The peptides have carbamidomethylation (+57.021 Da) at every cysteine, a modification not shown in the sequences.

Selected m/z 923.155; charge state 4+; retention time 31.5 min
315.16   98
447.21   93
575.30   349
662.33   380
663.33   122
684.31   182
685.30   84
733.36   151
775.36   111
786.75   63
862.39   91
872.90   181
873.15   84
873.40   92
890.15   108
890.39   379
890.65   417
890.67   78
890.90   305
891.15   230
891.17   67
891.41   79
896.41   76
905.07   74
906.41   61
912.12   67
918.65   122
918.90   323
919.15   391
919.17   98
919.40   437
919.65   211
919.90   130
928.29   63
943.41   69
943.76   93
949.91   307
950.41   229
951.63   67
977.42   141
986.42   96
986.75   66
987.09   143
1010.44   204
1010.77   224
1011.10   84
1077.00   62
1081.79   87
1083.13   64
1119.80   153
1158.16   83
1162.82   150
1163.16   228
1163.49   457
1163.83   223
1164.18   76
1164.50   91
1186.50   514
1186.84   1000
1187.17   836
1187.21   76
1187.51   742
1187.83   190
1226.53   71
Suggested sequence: DSKAPKPEDIDEEDDDVPDLVENFDEASKNEAN
Posterior probability: 0.90
Could also be: none
PTMs: none
Chemical formula: C153H233N39O67
Matched intensity: 34%
Backbone bonds with an ion: 11 of 32
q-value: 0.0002
Organism: Homo sapiens
Observed mass: 3688.591 Da
Peak annotations: 447.21 is y(4), 575.30 is y(5), 662.33 is y(6), 733.36 is y(7), 862.39 is y(8), 977.42 is y(9), 684.31 is y(12)^2, 896.41 is y(16)^2, 1163.49 is y(31)^3, 949.91 is b(17)^2, 775.36 is b(21)^3, 1226.53 is b(22)^2, 943.76 is b(25)^3, 1010.44 is b(27)^3, 1186.84 is b(32)^3, 315.16 is y(3)-H2O, 891.41 is b(16)-H2O^2, 1081.79 is b(10) or b(29)^3, 918.90 is precursor-H2O^4

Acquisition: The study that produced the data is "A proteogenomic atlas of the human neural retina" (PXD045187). The material is from Homo sapiens. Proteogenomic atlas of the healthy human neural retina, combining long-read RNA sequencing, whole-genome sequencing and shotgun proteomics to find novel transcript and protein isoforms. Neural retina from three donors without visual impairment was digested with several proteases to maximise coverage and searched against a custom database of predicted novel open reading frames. Digestion of the proteins employed chymotrypsin. For these measurements the instrument was timsTOF Pro 2. Fragments were measured at unit resolution, so match them within 0.5 m/z.